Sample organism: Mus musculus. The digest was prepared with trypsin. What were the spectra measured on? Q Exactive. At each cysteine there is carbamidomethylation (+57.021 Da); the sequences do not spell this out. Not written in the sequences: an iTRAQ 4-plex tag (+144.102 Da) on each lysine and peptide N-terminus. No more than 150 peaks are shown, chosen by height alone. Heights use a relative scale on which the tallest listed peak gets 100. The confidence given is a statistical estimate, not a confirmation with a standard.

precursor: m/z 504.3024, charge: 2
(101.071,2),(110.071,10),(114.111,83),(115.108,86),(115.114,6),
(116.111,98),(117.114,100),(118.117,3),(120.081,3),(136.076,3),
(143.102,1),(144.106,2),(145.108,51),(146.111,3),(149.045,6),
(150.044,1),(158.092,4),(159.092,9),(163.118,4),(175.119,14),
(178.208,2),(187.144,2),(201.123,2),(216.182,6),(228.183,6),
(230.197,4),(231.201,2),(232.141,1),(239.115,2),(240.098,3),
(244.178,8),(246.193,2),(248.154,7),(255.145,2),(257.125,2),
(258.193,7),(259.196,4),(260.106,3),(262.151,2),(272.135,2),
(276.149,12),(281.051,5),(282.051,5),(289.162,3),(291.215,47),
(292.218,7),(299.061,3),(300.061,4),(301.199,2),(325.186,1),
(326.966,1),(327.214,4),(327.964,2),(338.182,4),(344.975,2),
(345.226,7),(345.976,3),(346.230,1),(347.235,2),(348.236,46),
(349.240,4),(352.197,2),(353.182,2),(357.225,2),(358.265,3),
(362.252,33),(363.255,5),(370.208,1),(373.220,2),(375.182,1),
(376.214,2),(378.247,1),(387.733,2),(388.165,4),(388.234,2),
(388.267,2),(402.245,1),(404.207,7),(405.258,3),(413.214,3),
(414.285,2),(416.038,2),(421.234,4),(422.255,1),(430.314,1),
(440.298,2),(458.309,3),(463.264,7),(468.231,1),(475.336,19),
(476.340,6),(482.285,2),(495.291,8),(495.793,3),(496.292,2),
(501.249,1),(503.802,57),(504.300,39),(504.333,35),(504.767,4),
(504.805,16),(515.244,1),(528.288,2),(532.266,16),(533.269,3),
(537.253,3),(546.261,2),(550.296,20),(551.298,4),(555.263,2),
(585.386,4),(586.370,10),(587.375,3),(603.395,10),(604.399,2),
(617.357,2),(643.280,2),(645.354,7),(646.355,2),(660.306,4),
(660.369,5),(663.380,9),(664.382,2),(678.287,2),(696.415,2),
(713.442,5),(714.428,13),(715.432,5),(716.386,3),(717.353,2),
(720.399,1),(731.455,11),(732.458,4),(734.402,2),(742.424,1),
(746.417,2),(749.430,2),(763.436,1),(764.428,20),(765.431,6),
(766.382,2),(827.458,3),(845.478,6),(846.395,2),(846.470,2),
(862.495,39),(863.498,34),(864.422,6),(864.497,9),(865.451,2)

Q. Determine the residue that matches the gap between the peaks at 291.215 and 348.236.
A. Gap: 57.021 | Match: glycine (G) | Residue mass: 57.021

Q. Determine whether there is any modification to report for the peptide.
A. No modification to report.

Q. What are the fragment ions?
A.
117.114  tag reporter
116.111  tag reporter
115.108  tag reporter
114.111  tag reporter
145.108  whole tag
291.215  y(1)
348.236  y(2)
504.300  precursor²⁺
550.296  y(4)
764.428  y(6)
504.805  precursor²⁺ iso1
663.380  y(5)
244.178  b(1)
345.226  b(2)
292.218  y(1) iso1
463.264  y(3)
216.182  a(1)
115.114  tag reporter
765.431  y(6) iso1
660.369  b(5)
349.240  y(2) iso1
551.298  y(4) iso1
327.214  b(2)-H2O
118.117  tag reporter iso1
458.309  b(3)
146.111  whole tag iso1
746.417  y(6)-H2O
664.382  y(5) iso1
440.298  b(3)-H2O
346.230  b(2) iso1
430.314  a(3)

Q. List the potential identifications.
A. VTISDGK 98%

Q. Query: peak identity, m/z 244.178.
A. At m/z 244.178: b(1), corresponding to the first residue (V), charge 1+.

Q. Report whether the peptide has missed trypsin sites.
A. Missed cleavages: none.